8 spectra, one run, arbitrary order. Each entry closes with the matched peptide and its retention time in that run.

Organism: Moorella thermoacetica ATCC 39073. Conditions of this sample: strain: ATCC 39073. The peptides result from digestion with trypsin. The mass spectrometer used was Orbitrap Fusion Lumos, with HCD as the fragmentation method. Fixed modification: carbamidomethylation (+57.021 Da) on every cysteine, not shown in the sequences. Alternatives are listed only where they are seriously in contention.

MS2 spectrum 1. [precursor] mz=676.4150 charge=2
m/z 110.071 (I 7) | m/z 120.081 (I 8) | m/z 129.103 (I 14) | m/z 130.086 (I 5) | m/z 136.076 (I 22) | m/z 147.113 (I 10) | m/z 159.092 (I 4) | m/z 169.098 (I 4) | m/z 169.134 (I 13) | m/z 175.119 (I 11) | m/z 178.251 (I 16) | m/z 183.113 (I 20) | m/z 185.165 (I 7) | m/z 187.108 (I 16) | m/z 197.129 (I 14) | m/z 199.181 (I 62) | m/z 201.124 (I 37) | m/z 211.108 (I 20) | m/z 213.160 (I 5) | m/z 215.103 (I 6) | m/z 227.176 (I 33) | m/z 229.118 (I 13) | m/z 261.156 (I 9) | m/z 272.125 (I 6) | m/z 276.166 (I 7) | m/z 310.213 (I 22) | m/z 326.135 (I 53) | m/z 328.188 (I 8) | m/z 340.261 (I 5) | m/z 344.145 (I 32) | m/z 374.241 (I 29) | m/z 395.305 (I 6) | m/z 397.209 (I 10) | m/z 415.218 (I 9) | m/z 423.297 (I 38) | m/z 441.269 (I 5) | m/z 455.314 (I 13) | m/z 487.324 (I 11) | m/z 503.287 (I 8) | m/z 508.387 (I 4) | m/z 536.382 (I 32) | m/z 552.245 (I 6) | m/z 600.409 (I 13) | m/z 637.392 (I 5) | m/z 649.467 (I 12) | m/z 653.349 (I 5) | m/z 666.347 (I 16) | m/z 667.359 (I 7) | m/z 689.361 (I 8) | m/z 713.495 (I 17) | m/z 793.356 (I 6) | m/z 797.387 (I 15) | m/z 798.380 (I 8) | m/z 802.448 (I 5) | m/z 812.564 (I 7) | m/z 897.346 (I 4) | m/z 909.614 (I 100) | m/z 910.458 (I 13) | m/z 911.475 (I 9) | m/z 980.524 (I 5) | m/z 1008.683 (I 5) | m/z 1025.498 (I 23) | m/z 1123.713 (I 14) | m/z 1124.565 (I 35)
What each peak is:
y1	147.113
y2	261.156
y3	374.241
y4	487.324
y5	600.409
y6	713.495
y7	812.564
y8	909.614
y8 2+	455.314
y9	1008.683
y10	1123.713
b2	229.118
b3	344.145
y1-H2O	129.103
y1-NH3	130.086
b2-H2O	211.108
b3-H2O	326.135
a2	201.124
internal-PVI	310.213
internal-ILI	340.261
internal-PVIL	423.297
internal-PVILI	536.382
internal-PVILIL	649.467
Best hit: EVDVPVILILNK [confident, 99%]
Further peaks fit a co-eluting peptide: LIVDLMYEGGIK (2+, m/z 675.87): b2 227.176, b4 441.269, y5 503.287, y6 666.347, y7 797.387, y9 1025.498, y10 1124.565
tR = 99.5 min

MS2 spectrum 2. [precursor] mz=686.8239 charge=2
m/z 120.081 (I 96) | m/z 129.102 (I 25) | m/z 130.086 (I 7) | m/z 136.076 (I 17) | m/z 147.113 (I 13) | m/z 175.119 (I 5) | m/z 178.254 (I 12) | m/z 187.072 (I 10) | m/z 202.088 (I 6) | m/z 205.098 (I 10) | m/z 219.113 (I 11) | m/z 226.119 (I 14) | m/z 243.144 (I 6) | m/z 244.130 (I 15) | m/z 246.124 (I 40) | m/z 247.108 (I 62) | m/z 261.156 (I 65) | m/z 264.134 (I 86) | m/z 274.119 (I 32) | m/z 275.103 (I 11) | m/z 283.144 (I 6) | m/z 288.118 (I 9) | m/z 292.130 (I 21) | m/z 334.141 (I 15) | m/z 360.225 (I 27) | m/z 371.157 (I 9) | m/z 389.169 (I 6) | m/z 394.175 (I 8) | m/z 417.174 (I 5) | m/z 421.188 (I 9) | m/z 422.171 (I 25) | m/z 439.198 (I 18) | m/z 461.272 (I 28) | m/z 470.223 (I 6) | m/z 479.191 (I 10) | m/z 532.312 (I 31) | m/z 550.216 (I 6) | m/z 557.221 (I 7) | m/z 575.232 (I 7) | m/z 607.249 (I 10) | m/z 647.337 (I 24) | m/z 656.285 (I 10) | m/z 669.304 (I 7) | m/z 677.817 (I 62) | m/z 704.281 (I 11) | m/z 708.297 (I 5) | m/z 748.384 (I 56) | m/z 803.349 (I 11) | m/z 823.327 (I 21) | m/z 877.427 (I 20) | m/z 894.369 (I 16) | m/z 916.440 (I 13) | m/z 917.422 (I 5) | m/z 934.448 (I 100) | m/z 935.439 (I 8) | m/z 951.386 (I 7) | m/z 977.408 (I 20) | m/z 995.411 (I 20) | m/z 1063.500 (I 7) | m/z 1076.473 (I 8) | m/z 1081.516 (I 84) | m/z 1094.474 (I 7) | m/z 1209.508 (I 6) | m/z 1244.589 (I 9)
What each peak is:
y1	147.113
y2	261.156
y3	360.225
y4	461.272
y5	532.312
y6	647.337
y7	748.384
y8	877.427
y9	934.448
y10	1081.516
y11	1244.589
b2	292.130
b3	439.198
y1-H2O	129.102
y1-NH3	130.086
y2-H2O	243.144
y2-NH3	244.130
y9-H2O	916.440
y9-NH3	917.422
y10-H2O	1063.500
b2-H2O	274.119
b2-NH3	275.103
b3-H2O	421.188
b3-NH3	422.171
b4-NH3	479.191
b5-H2O	607.249
b6-H2O	708.297
b7-H2O	823.327
b8-H2O	894.369
b9-H2O	995.411
b10-H2O	1094.474
b11-NH3	1209.508
a2	264.134
p-H2O 2+	677.817
internal-GE	187.072
internal-FG	205.098
internal-GET	288.118
internal-FGE	334.141
internal-TDAT	389.169
imm F	120.081
imm Y	136.076
Best hit: QYFGETDATVNK [confident, 99%]
tR = 35.8 min

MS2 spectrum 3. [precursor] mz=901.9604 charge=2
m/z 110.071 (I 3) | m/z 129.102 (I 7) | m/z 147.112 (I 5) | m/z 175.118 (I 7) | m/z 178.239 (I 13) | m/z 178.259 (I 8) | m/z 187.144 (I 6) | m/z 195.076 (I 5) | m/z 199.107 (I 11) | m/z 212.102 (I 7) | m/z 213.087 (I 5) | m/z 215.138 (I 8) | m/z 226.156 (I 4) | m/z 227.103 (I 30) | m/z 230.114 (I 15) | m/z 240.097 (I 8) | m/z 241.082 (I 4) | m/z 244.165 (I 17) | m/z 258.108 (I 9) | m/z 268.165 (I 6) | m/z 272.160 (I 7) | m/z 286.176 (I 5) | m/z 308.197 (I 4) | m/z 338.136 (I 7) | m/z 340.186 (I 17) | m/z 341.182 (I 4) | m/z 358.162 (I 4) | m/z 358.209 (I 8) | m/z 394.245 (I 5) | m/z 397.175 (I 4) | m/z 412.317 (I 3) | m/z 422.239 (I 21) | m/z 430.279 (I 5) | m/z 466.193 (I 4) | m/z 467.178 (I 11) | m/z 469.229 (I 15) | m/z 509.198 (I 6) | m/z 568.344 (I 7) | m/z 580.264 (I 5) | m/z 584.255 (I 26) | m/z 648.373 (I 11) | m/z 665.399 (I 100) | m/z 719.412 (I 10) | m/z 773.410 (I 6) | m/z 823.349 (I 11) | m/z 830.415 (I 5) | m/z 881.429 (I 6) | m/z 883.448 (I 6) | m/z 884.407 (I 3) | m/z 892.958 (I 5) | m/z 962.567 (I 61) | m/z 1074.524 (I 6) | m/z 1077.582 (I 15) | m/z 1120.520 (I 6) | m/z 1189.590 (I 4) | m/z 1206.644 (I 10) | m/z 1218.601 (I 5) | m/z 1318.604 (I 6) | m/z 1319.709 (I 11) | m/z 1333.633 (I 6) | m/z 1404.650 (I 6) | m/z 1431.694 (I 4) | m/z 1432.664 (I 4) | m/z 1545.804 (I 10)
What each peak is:
y1	147.112
y2	244.165
y3	358.209
y5	568.344
y6	665.399
y9	962.567
y10	1077.582
y11	1206.644
y12	1319.709
y14	1545.804
y14 2+	773.410
b2	258.108
y1-H2O	129.102
y2-H2O	226.156
y3-NH3	341.182
y6-NH3	648.373
y11-NH3	1189.590
b2-H2O	240.097
b2-NH3	241.082
b3-NH3	338.136
b4-H2O	466.193
b4-NH3	467.178
b5-NH3	580.264
b7-H2O	823.349
b10-H2O	1120.520
a2	230.114
p-H2O 2+	892.958
internal-EP-CO	199.107
internal-NP	212.102
internal-DP	213.087
internal-EP	227.103
internal-LPP	308.197
internal-PEL	340.186
internal-LED	358.162
internal-PPLN	422.239
internal-EPEL	469.229
internal-PELED	584.255
Best hit: QEPELEDPSLPPLNPK [confident, 99%]
tR = 71.1 min

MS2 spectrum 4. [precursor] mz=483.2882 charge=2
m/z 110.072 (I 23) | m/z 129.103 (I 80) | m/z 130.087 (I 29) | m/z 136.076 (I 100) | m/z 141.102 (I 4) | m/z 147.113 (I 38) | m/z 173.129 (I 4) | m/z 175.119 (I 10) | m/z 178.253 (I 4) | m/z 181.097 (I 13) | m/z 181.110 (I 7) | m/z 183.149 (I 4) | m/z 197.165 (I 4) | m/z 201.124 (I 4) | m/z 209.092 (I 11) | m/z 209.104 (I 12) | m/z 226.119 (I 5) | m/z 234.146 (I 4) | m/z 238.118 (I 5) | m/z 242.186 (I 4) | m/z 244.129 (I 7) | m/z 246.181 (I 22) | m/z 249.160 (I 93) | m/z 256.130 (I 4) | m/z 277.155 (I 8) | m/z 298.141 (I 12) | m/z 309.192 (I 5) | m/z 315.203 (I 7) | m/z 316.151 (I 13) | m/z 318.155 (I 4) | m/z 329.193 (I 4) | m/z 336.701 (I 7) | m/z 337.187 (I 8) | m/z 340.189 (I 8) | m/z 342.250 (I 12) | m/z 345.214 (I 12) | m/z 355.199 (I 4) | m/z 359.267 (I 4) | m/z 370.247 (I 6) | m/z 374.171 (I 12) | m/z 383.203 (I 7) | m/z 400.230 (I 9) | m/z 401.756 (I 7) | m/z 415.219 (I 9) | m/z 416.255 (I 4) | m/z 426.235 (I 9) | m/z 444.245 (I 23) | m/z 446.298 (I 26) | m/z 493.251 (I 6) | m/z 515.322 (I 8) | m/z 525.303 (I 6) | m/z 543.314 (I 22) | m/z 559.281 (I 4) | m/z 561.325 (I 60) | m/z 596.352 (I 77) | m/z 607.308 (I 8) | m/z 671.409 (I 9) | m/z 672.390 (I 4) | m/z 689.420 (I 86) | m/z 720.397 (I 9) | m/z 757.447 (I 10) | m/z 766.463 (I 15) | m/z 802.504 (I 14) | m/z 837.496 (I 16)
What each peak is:
y1	147.113
y2	246.181
y3	359.267
y4	446.298
y5	561.325
y6	689.420
y6 2+	345.214
y7	802.504
y7 2+	401.756
b2	277.155
b5	607.308
b6	720.397
y1-H2O	129.103
y1-NH3	130.087
y5-H2O	543.314
y6-H2O	671.409
y6-NH3	672.390
y6-NH3 2+	336.701
a2	249.160
internal-SI-CO	173.129
internal-SI	201.124
internal-IK	242.186
internal-KD	244.129
internal-DSI-H2O	298.141
internal-DSI	316.151
internal-DSIV	415.219
internal-IKDS	444.245
imm Y	136.076
Best hit: YIKDSIVK [confident, 99%]
tR = 16.7 min

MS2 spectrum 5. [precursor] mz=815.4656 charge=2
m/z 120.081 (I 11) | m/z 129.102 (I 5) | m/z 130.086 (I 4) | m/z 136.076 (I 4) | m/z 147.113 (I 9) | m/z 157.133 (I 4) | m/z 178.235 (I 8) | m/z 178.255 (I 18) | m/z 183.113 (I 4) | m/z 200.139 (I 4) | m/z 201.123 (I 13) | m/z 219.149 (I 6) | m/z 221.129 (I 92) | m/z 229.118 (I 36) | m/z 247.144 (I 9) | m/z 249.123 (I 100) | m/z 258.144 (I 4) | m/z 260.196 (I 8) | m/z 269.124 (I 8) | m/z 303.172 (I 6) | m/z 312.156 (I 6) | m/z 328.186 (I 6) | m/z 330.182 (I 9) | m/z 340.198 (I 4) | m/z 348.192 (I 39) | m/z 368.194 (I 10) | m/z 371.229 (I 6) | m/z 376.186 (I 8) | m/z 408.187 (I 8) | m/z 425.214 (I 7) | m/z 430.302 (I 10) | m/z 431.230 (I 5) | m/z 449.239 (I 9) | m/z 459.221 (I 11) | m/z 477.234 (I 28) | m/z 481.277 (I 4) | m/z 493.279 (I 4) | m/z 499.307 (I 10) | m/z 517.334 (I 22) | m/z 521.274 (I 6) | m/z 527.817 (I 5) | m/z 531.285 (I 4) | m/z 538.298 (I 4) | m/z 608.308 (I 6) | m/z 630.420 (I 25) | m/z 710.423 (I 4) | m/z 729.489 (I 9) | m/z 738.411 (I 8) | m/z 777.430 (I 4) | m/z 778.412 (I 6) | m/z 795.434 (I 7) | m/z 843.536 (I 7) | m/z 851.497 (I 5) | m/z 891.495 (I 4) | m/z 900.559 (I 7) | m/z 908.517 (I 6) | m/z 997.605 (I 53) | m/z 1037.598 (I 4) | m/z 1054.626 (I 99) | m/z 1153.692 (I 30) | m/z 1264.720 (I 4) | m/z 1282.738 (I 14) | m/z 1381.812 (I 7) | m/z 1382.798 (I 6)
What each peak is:
y1	147.113
y2	260.196
y4	430.302
y5	517.334
y6	630.420
y7	729.489
y8	843.536
y9	900.559
y10	997.605
y10 2+	499.307
y11	1054.626
y11 2+	527.817
y12	1153.692
y13	1282.738
y14	1381.812
b2	249.123
b3	348.192
b4	477.234
y1-H2O	129.102
y1-NH3	130.086
y11-NH3	1037.598
y13-H2O	1264.720
b3-H2O	330.182
b4-H2O	459.221
a2	221.129
a4	449.239
internal-LS-H2O	183.113
internal-LS	201.123
internal-FV-CO	219.149
internal-VE	229.118
internal-FV	247.144
internal-LSG	258.144
internal-PGN	269.124
internal-VEV	328.186
internal-PGNV	368.194
internal-LSGL	371.229
internal-FVE	376.186
internal-PGNVL	481.277
imm F	120.081
Best hit: TFVEVGPGNVLSGLIK [confident, 99%]
tR = 102.9 min

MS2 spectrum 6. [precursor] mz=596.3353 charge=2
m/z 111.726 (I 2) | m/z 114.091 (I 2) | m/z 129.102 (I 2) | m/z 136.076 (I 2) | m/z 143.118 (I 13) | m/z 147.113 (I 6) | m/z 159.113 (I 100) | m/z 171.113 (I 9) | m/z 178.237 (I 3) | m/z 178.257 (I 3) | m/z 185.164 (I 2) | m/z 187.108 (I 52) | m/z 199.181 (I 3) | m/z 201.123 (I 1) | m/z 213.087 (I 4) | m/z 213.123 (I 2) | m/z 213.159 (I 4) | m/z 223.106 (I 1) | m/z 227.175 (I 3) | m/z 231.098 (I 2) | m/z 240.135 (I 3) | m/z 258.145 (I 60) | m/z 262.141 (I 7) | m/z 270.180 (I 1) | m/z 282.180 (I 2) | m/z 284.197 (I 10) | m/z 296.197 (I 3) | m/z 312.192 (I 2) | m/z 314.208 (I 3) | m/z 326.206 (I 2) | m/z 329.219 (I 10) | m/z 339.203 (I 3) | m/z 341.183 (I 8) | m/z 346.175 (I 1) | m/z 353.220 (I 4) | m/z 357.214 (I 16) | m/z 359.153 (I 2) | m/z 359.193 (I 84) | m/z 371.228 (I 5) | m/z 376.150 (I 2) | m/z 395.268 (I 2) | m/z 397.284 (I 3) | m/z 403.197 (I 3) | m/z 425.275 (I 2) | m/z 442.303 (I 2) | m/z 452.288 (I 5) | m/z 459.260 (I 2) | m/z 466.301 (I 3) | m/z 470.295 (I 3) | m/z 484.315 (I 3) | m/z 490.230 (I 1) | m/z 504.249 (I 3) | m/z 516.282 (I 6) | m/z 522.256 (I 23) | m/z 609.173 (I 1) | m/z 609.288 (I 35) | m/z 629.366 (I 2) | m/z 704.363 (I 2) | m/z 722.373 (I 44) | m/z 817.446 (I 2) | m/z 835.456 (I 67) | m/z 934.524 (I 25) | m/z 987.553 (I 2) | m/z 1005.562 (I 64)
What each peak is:
y1	147.113
y2	262.141
y3	359.193
y4	522.256
y5	609.288
y6	722.373
y7	835.456
y8	934.524
y9	1005.562
b2	187.108
b3	258.145
b4	357.214
b5	470.295
y1-H2O	129.102
y3-H2O	341.183
y4-H2O	504.249
y6-H2O	704.363
y7-H2O	817.446
y9-H2O	987.553
b3-H2O	240.135
b4-H2O	339.203
b5-H2O	452.288
a2	159.113
a4	329.219
a5	442.303
internal-VA-CO	143.118
internal-VA	171.113
internal-VL-CO	185.164
internal-LL-CO	199.181
internal-LS	201.123
internal-PD	213.087
internal-VL	213.159
internal-LL	227.175
internal-VAV	270.180
internal-AVL	284.197
internal-LLS-H2O	296.197
internal-LLS	314.208
internal-YPD	376.150
internal-AVLL	397.284
imm Y	136.076
Best hit: SVAVLLSYPDK [confident, 99%]
tR = 64.6 min

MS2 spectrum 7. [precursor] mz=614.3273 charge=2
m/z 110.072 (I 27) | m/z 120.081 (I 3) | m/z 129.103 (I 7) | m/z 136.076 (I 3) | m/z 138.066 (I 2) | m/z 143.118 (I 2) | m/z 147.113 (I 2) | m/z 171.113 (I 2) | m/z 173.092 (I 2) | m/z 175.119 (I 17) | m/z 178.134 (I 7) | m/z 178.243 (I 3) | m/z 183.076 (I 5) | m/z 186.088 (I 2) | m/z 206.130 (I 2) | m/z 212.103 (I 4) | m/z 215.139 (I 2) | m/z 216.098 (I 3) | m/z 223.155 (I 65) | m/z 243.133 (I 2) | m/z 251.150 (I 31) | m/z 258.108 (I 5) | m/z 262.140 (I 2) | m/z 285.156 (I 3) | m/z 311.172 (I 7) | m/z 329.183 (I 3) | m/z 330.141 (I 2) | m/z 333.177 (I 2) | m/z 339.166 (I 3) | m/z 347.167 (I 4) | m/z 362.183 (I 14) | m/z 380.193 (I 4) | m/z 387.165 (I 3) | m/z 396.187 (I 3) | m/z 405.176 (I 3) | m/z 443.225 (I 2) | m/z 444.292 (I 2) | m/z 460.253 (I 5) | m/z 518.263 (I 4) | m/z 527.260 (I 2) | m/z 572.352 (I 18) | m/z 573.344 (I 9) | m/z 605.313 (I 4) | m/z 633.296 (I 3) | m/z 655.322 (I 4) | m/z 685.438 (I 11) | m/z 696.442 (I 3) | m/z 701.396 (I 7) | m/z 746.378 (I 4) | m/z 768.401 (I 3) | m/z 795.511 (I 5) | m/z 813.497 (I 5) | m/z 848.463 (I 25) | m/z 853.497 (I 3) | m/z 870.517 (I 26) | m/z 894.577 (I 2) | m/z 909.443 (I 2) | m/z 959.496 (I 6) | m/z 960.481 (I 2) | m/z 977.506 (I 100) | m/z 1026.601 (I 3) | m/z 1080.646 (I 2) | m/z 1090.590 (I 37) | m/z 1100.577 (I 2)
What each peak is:
y1	175.119
y3	347.167
y4	460.253
y6	701.396
y7	848.463
y8	977.506
y9	1090.590
b2	251.150
b3	380.193
b4	527.260
b5	655.322
b6	768.401
y3-NH3	330.141
y4-NH3	443.225
y8-H2O	959.496
y8-NH3	960.481
b3-H2O	362.183
b9-H2O 2+	518.263
a2	223.155
internal-IG-CO	143.118
internal-IG	171.113
internal-IE-CO	215.139
internal-IE	243.133
internal-EFQ-H2O	387.165
internal-EFQ	405.176
imm H	110.072
imm F	120.081
Best hit: HIEFQIIGDR [confident, 99%]
Further peaks fit a co-eluting peptide: EAGVGQIGAGLVR (2+, m/z 613.85): b3 258.108, y4 444.292, y6 572.352, y7 685.438, y8 813.497, y9 870.517, y11 1026.601
tR = 54.0 min

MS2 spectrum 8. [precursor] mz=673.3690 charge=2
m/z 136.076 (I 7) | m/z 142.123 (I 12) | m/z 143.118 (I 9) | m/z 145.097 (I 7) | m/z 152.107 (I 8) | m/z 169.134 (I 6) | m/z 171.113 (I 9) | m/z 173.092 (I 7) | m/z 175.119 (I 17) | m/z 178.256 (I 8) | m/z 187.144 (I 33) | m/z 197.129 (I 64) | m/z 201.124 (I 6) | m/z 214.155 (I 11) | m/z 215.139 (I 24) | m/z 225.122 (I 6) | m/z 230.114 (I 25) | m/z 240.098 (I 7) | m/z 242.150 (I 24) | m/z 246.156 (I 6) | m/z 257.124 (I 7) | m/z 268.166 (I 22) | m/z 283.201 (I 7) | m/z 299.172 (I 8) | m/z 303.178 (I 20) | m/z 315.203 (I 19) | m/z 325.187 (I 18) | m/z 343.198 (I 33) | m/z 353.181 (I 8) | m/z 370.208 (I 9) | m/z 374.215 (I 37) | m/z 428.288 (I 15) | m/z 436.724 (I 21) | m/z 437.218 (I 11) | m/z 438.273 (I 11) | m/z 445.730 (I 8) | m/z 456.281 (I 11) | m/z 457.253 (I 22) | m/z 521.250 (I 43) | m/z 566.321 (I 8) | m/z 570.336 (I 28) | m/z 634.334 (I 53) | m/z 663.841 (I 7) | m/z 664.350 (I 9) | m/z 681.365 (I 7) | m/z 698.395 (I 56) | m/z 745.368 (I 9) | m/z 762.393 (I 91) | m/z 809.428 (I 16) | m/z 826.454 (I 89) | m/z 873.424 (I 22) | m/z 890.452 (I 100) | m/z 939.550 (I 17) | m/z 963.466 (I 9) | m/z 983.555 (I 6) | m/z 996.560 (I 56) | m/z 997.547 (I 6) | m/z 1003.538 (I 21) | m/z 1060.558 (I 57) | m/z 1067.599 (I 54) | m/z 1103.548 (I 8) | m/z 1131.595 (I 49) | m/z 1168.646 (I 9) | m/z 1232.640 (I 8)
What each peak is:
y1	175.119
y2	246.156
y3	303.178
y4	374.215
y5	521.250
y6	634.334
y7	762.393
y8	890.452
y8 2+	445.730
y9	1003.538
y10	1060.558
y11	1131.595
y12	1232.640
b2	215.139
b4	343.198
b5	456.281
y5-CH4SO	457.253
y6-CH4SO	570.336
y7-CH4SO	698.395
y7-NH3	745.368
y8-CH4SO	826.454
y8-NH3	873.424
y8-NH3 2+	437.218
y10-CH4SO	996.560
y11-CH4SO	1067.599
y12-CH4SO	1168.646
b2-H2O	197.129
b3-H2O	268.166
b4-H2O	325.187
b5-H2O	438.273
a2	187.144
a4	315.203
a5	428.288
internal-GL-CO	143.118
internal-TA-CO	145.097
internal-GL	171.113
internal-TA	173.092
internal-LQ-CO	214.155
internal-TAG	230.114
internal-LQ	242.150
internal-QQ	257.124
internal-GLQ	299.172
internal-LQQ	370.208
Best hit: LTAGLQQLM[+15.9949]AGAR [confident, 99%]
tR = 48.1 min